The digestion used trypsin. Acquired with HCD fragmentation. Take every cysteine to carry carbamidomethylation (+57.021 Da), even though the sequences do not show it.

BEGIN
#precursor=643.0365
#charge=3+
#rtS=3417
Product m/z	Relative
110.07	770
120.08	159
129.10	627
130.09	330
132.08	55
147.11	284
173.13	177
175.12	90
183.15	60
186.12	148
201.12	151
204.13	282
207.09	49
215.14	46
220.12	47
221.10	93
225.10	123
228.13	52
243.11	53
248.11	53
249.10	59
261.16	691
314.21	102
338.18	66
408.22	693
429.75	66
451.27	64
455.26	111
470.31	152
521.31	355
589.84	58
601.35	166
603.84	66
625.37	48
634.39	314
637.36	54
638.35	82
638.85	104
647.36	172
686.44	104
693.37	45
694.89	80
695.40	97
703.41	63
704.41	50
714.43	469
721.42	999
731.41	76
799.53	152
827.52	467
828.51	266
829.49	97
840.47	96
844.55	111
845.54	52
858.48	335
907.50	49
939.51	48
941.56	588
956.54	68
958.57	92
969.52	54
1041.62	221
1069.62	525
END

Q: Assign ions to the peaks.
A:
147.11  y1
204.13  y2
261.16  y3
408.22  y4
521.31  y5
634.39  y6
721.42  y7
858.48  y8
429.75  y8 2+
907.50  y16 2+
201.12  b2
314.21  b3
470.31  b4
601.35  b5
714.43  b6
827.52  b7
941.56  b8
1069.62  b9
603.84  b10 2+
647.36  b11 2+
129.10  y1-H2O
130.09  y1-NH3
186.12  y2-H2O
703.41  y7-H2O
840.47  y8-H2O
969.52  y9-NH3
638.35  b11-H2O 2+
694.89  b12-H2O 2+
173.13  a2
686.44  a6
1041.62  a9
637.36  precursor-NH3 3+
207.09  internal-HS-H2O
225.10  internal-HS
228.13  internal-LN
243.11  internal-NQ
338.18  internal-HSL
451.27  internal-HSLL
110.07  immonium H
120.08  immonium F
638.85  b11-H2O 2+ M+1
695.40  b12-H2O 2+ M+1

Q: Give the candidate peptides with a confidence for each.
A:
1. ISIRMLLNQHSLLFGGK (99%)

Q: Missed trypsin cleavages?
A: 1 (after R4).

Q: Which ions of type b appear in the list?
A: b2, b3, b4, b5, b6, b7, b8, b9, b10 and b11.

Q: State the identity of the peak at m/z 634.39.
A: m/z 634.39 = y6; the last 6 residues (LLFGGK), charge 1+.

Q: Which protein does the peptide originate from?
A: [Pyruvate dehydrogenase (acetyl-transferring)] kinase isozyme 1, mitochondrial (PDK1, Q15118), residues 189 to 205.